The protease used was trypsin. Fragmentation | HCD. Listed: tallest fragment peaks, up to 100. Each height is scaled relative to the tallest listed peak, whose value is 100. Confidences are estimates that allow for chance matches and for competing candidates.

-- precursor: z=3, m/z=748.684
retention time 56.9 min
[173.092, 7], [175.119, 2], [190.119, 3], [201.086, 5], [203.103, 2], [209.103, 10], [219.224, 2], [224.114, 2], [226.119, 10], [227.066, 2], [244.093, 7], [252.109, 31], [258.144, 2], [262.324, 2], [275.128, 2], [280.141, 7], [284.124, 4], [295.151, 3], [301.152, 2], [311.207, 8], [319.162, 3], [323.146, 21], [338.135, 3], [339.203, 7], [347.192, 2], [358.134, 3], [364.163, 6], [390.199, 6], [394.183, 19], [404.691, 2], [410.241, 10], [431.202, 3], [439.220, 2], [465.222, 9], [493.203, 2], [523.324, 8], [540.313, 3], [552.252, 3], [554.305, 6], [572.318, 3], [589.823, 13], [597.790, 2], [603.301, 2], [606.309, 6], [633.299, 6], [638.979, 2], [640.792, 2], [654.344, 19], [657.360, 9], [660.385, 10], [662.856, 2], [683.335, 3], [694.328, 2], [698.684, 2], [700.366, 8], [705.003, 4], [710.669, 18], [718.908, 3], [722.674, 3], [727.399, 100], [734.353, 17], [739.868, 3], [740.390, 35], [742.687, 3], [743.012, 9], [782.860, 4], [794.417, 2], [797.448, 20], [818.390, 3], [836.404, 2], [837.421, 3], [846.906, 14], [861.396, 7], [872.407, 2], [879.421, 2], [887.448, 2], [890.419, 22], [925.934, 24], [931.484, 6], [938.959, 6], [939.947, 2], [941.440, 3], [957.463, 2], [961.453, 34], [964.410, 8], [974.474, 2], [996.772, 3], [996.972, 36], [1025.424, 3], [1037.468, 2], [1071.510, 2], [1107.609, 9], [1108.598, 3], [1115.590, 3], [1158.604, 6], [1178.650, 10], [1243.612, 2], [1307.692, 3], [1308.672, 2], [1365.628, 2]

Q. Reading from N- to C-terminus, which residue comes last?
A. K (lysine).

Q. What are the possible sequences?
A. [+43.0058]-AHAAASGAGAAALRPFAC[+57.0215]GEC[+57.0215]GK
Reliability: almost certain, 99%

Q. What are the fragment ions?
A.
996.97: y21^2
961.45: y20^2
252.11: b2
925.93: y19^2
890.42: y18^2
323.15: b3
394.18: b4
710.67: y22^3
846.91: y17^2
465.22: b5
743.01: precursor-NH3^3
861.40: b11-H2O
280.14: internal HAA
364.16: y3
782.86: y15^2
1025.42: y9
431.20: b11-H2O^2
818.39: y16^2
742.69: precursor-H2O^3
295.15: a3
683.34: y12^2
552.25: b6
879.42: b11
301.15: internal AAAS
1365.63: y12
224.11: a2
493.20: y4
404.69: b10^2